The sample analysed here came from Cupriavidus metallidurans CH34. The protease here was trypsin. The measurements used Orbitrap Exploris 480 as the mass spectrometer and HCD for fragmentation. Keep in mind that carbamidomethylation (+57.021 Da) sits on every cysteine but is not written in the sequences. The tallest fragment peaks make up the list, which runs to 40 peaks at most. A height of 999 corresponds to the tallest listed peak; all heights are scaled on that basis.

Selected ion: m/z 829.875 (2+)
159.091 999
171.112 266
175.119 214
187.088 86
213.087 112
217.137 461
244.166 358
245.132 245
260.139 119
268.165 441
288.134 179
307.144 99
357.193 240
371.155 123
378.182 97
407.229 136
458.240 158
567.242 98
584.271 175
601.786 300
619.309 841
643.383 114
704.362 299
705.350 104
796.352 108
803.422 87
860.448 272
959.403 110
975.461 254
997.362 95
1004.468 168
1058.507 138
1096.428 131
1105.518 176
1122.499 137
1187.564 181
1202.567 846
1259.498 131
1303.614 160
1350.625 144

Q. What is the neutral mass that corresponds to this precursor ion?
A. Result 1657.735 Da; calc: (m/z − 1.00728) × 2.

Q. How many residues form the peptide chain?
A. The peptide has 14 residues.

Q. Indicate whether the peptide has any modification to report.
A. Yes, the peptide bears oxidation on M5.

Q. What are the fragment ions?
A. 175.119 y1 +R, 704.362 y6, 803.422 y7 +V, 860.448 y8 +G, 975.461 y9 +D, 1122.499 y10 +M(ox), 245.132 b2 +ML, 1058.507 y10-CH4SO, 1350.625 y12-CH4SO, 217.137 a2

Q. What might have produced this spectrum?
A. MLYEM(ox)DGVSEELAR
Certainty: confident